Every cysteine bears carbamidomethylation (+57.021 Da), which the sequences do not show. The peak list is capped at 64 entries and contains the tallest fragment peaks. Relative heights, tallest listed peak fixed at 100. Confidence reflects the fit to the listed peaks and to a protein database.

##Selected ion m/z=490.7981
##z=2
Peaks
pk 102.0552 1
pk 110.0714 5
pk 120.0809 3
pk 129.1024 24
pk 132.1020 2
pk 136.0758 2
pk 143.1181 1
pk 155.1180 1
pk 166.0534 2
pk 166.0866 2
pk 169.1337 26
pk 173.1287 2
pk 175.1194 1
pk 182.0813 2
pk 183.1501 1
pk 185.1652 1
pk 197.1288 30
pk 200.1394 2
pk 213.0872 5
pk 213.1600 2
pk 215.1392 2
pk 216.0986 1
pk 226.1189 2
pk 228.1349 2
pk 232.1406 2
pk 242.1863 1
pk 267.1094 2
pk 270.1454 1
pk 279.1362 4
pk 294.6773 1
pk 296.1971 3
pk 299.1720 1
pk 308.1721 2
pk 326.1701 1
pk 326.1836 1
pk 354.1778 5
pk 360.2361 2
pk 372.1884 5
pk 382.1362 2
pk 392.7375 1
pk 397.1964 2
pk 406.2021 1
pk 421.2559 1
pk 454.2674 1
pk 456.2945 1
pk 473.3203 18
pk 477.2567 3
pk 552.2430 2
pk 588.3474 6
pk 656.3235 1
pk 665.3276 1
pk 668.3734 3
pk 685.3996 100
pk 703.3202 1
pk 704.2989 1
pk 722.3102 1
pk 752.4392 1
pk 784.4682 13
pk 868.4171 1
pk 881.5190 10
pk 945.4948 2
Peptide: VPVPDIKGR
Confidence in the match: very strong, 99%
Mods: none
Chemical formula: C44H77N13O12
Intensity explained: 69%
Cleavages seen: 8 of 8
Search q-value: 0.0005
From protein: AFG3-like protein spg-7 (spg-7, Q9N3T5)
Protein's organism: Caenorhabditis elegans
Peptide ends: one end was not made by the enzyme
Order taken from the database: none
Assigned peaks: 685.3996 is y6+; 197.1288 is b2+; 169.1337 is a2+; 473.3203 is y4+; 784.4682 is y7+; 881.5190 is y8+; 588.3474 is y5+; 213.0872 is internal PD; 296.1971 is b3+; 668.3734 is y6-NH3+; 360.2361 is y3+; 232.1406 is y2+; 294.6773 is y5++; 456.2945 is y4-NH3+; 392.7375 is y7++; 326.1701 is internal PDI; 175.1194 is y1+; 242.1863 is internal IK; 454.2674 is internal PDIK

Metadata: Sample from Caenorhabditis elegans. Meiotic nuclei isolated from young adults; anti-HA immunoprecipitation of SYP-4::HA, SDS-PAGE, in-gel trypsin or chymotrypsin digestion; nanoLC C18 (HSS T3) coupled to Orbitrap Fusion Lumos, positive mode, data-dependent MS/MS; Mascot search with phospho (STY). Sample conditions: strain: syp-4::ha(ie29); gfp::cosa-1(meIs8); genotype: HA-tagged SYP-4, GFP-tagged COSA-1; material: meiotic nuclei from germline; time: young adult (48 hours after L1); medium: peptone-enriched nematode growth medium with E. coli OP50; treatment: bait: anti-HA antibody (SYP-4::HA); extract: anti-HA immunoprecipitation, in-gel digestion. Protease for the digest: chymotrypsin.